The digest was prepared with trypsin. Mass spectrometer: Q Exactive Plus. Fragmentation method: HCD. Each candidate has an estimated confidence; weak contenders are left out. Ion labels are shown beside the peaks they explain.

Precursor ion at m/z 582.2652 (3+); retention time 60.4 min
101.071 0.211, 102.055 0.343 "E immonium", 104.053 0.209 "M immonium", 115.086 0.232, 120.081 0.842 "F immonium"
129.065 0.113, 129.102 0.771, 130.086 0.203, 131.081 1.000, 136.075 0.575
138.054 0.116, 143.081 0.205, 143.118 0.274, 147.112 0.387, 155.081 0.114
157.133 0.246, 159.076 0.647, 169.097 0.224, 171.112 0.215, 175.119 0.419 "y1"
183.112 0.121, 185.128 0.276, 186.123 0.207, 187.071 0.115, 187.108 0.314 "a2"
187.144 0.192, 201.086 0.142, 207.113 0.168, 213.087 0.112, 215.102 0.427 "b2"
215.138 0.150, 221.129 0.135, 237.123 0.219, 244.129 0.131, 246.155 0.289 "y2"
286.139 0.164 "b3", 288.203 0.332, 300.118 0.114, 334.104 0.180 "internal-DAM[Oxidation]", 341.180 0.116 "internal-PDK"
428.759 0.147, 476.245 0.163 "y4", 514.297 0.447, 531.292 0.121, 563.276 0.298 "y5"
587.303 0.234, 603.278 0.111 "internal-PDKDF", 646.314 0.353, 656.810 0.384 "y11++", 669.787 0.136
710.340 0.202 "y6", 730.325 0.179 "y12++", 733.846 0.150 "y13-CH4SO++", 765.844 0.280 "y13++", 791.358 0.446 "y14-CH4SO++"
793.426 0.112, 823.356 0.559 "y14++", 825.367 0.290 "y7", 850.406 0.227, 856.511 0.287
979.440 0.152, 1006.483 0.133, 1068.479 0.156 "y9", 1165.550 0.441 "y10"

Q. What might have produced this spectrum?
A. VDAM[Oxidation]FPDKDFSTEAR, probability 0.99